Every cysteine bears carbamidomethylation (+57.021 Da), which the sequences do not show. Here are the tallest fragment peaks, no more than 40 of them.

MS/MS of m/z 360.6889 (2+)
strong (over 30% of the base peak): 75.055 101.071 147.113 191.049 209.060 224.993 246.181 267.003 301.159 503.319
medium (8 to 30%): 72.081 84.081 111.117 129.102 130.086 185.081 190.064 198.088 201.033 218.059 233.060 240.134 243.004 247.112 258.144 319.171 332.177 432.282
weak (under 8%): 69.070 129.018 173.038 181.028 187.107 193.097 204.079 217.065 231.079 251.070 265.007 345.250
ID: GCASVVK
Reliability: firm, 99%
Other possibilities: none close
Modified residues: only the fixed ones
Calculated monoisotopic mass: 719.3636 Da
Intensity explained: 32%
Bond coverage: 6 of 6
Precursor neutral mass: 719.363 Da
Order not fixed by the main ion series: none
Interpreted peaks: 72.081 immonium V | 84.081 immonium K-17 | 129.102 y1-18 | 130.086 y1-17 | 147.113 y1 | 190.064 a2 | 218.059 b2 | 240.134 int. ASV-18 | 246.181 y2 | 258.144 int. ASV | 332.177 y6^2 | 345.250 y3 | 432.282 y4 | 503.319 y5

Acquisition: Recorded for this sample: organism: Arabidopsis thaliana; strain: Columbia; material: native 2D gel piece of submerged culture medium; genotype: wild type; medium: B5 liquid medium with 1% sucrose; extract: in-gel Lys-C/trypsin digest; in-gel activity: highest active spot. Cleavage enzyme: trypsin. Acquisition: HCD on Q Exactive.